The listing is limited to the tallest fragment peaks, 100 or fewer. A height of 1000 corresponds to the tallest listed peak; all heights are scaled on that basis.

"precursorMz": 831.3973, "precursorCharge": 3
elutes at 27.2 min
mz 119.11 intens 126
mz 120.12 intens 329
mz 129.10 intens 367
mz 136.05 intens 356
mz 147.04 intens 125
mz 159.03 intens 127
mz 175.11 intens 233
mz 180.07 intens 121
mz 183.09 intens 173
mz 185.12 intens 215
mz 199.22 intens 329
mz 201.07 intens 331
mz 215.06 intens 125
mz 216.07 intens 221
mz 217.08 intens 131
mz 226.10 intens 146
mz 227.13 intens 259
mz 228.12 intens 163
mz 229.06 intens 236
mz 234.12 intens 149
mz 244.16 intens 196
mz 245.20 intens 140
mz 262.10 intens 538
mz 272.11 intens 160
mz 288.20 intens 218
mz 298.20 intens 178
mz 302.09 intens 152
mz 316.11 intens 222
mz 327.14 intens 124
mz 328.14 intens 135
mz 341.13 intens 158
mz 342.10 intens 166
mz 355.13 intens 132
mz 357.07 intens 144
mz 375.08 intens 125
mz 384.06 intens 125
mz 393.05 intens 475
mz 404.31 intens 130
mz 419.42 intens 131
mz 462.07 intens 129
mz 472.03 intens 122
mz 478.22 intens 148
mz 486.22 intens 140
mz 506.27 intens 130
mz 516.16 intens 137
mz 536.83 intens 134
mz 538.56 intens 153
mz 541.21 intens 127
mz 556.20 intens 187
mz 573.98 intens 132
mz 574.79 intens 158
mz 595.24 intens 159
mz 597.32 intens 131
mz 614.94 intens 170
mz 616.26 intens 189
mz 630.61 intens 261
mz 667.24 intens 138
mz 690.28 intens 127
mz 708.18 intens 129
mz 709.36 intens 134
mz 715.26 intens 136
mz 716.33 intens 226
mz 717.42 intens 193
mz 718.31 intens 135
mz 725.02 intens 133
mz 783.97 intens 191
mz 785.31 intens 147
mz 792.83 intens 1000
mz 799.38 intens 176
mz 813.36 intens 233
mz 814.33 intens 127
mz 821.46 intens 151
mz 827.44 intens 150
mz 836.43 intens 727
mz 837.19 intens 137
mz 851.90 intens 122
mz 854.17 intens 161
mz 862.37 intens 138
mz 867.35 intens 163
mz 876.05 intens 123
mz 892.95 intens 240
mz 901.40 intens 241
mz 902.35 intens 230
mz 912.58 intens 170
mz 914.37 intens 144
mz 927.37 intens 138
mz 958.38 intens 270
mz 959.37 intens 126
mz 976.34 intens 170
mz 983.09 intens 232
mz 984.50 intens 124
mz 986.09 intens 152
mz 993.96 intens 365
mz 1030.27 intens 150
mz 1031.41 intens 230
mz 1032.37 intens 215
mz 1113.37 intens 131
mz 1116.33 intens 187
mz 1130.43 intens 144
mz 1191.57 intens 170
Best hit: TC[+57.0215]MIAMISPGLSSC[+57.0215]EHTLNTLR (0.99)
Chemical formula: C102H174N30O34S4; Theoretical neutral mass: 2491.1692 Da; Error: +0.4 ppm; Share of listed intensity explained: 28%; Observed mass: 2491.170 Da; Residues the ladder does not order: T1-C2, P9-H16, T17-T20
Ion assignments: 175.11 (y1); 234.12 (a2); 262.10 (b2); 288.20 (y2); 375.08 (b3-H2O); 393.05 (b3); 486.22 (y4-NH3); 506.27 (b4); 690.28 (b6-H2O); 708.18 (b6); 717.42 (y6); 792.83 (y14²⁺); 821.46 (b7); 836.43 (y15²⁺); 892.95 (y16²⁺); 958.38 (y17²⁺); 993.96 (y18²⁺); 1116.33 (y20²⁺)

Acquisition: The study's record names Drosophila melanogaster and Homo sapiens. Sample conditions: strain: S2. Peptides were produced with trypsin as the protease. The data come from Orbitrap Fusion. Fragment m/z values are accurate only to about 0.5.